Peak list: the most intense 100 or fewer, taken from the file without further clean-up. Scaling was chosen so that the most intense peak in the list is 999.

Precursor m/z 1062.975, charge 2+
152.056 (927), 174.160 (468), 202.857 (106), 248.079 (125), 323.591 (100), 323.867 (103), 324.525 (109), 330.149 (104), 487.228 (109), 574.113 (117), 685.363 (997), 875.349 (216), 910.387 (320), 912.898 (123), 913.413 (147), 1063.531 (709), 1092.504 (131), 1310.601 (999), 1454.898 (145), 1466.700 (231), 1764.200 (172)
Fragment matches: 1310.601 is y11; 685.363 is y6; 1466.700 is y13; 1092.504 is y9; 912.898 is y16(2+)
Peptide: WNPTC(cam)GVAFEYDPDNALR
ID confidence: 0.90
Alternative assignments: none
Mods: carbamidomethylation on C5; Share of listed intensity explained: 38%; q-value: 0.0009; Source protein: DNA-directed RNA polymerase RpoA/D/Rpb3-type domain-containing protein (rpb-3, Q93338); Residues: 182-199; Protein's organism: Caenorhabditis elegans; Measured neutral mass: 2123.935 Da; Order taken from the database: W1-N2, P3-C5, G6-V7, A8-F9, E10-D12, P13-R18

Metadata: Taxonomy: Caenorhabditis elegans. Sample conditions: material: whole worm lysate, RNA bait pulldown; time: gravid adult; medium: NGM plates with E. coli HB101. Cleavage enzyme: trypsin. Spectra from Q Exactive. These are deconvoluted peaks, so an ion of higher charge, the precursor included, can appear at its 1+ m/z.